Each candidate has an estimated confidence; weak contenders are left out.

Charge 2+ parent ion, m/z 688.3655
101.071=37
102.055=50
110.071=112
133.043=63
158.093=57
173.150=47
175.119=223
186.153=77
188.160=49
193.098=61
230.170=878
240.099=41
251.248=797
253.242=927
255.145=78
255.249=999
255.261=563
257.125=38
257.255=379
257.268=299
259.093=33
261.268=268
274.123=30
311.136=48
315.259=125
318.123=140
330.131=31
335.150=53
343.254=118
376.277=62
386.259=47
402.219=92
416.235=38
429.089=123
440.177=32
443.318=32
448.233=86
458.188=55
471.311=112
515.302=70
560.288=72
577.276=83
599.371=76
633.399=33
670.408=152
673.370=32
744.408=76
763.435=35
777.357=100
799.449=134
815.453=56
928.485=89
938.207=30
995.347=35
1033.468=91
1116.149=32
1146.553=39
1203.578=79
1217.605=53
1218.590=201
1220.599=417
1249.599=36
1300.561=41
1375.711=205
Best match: [TMT6plex]-LQQAEELC[Carbamidomethyl]R, 0.99
Formula: C54[13C]4H99N16[15N]O19S; Theoretical neutral mass: 1374.7128 Da; Precursor error: +2.6 ppm; Explained intensity: 30%; Bonds covered: 8 of 8; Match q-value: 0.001; Species: Cyprinodon variegatus; Precursor neutral mass: 1374.716 Da; Order not fixed by the main ion series: none
Fragment assignments: 175.119 (y1); 335.150 (y2); 448.233 (y3); 577.276 (y4); 777.357 (y6); 1033.468 (y8); 343.254 (b1); 471.311 (b2); 599.371 (b3); 670.408 (b4); 799.449 (b5); 928.485 (b6); 158.093 (y1-NH3); 318.123 (y2-NH3); 315.259 (a1); 443.318 (a2); 1375.711 (p); 101.071 (immonium Q); 102.055 (immonium E); 133.043 (immonium C(cam)); 230.170 (whole tag)

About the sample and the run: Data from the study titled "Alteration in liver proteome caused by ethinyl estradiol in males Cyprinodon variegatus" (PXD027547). The material is from Cyprinodon variegatus. The study asks how the synthetic estrogen ethinyl estradiol changes the liver proteome of adult male sheepshead minnow. Fish were exposed to 100 ng/L ethinyl estradiol or a DMSO solvent control for 7 days. Five pools per treatment, each of three fish, were labelled in one TMT10-plex set and split into 8 fractions. Digestion of the proteins employed trypsin. These spectra were measured on LTQ Orbitrap Elite.